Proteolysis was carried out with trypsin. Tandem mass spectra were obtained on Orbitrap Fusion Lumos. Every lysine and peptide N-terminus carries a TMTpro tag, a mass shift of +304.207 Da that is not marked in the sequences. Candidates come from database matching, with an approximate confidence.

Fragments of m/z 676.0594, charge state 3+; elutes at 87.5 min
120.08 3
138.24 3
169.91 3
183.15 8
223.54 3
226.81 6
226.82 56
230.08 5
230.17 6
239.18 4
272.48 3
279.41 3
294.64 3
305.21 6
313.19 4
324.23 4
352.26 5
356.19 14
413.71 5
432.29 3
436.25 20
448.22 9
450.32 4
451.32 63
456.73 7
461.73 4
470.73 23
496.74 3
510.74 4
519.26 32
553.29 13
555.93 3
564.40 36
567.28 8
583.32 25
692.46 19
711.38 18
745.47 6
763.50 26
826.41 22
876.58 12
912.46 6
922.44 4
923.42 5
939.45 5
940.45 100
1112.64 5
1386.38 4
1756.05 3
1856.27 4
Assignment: MFQDNPLLAQLK (confidence 99%)
Formula: C80[13C]14H154N18[15N]4O24S
Calculated mass: 2025.1578 Da
Error: -0.7 ppm
Share of listed intensity explained: 59%
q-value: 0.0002
Observed mass: 2025.156 Da
Residues the ladder does not order: P6-L7
Identified fragments: 451.32 is y1+; 564.40 is y2+; 692.46 is y3+; 763.50 is y4+; 876.58 is y5+; 436.25 is b1+; 583.32 is b2+; 711.38 is b3+; 826.41 is b4+; 940.45 is b5+; 922.44 is b5-H2O+; 923.42 is b5-NH3+; 912.46 is a5+; 230.08 is internal-DN; 313.19 is internal-LAQ; 324.23 is internal-PLL; 120.08 is immonium F; 305.21 is cleaved tag